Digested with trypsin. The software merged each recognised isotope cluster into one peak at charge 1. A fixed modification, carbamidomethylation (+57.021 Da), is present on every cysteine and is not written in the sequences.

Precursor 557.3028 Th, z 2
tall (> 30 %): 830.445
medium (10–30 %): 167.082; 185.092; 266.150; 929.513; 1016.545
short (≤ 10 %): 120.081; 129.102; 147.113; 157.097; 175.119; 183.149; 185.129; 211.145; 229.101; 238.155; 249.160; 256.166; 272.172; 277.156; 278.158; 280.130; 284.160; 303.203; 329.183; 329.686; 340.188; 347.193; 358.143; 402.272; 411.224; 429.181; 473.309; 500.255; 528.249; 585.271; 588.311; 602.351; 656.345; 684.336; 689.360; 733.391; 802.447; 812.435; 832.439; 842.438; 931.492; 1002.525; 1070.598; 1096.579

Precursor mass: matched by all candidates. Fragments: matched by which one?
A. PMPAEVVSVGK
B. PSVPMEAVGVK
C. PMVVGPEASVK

PSVPMEAVGVK, listed as B.

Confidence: 99%
Labelled peaks: y8 830.45 | b2 185.09 | b2-H2O 167.08 | b3-H2O 266.15 | y10 1016.55 | y9 929.51 | int PMEA 429.18 | b3 284.16 | a2 157.10 | y7 733.39 | int PMEAVG 585.27 | int PMEAV 528.25 | y3 303.20 | y5 473.31 | int PME 358.14 | y6 602.35 | y4 402.27 | y1 147.11 | y1-H2O 129.10 | int PM 229.10 | y8-H2O 812.44 | a3 256.17